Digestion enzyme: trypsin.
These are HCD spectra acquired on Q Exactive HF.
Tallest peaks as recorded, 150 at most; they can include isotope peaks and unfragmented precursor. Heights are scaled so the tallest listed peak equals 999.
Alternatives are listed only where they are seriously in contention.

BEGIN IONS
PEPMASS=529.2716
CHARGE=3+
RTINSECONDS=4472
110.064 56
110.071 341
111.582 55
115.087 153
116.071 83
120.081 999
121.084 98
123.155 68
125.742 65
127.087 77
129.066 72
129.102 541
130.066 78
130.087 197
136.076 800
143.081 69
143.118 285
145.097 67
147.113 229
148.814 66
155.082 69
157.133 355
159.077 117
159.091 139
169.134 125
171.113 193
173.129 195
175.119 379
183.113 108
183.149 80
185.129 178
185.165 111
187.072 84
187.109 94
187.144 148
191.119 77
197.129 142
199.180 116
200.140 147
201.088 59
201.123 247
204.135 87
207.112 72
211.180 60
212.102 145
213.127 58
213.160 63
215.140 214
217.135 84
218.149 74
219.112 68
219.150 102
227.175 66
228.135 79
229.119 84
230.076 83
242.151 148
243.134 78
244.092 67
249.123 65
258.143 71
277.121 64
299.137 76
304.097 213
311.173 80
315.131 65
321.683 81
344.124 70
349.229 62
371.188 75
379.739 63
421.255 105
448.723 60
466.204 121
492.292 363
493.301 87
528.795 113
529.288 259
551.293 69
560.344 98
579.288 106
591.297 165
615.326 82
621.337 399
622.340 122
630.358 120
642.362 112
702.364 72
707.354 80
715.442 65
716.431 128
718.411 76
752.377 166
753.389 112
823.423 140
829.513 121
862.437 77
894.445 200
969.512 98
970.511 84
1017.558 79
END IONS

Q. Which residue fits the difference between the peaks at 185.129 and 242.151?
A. gap=57.022; residue=glycine (G); residue mass=57.021

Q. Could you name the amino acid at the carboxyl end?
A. Arginine, symbol R.

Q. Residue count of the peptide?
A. Its length is 15 residues.

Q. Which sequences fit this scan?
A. ALGLSSYAAMEAFVR
How sure: very strong

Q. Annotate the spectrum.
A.
* 120.08 = immonium F
* 121.08 = immonium F 13C
* 136.08 = immonium Y
* 157.13 = a2
* 175.12 = y1
* 185.13 = b2
* 242.15 = b3
* 311.17 = y5^2
* 421.26 = y3
* 492.29 = y4
* 621.34 = y5
* 622.34 = y5 13C
* 752.38 = y6
* 823.42 = y7
* 894.45 = y8

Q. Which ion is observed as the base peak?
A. Peak m/z 120.081 -> immonium F: the immonium ion of phenylalanine.

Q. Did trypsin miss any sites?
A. It has none.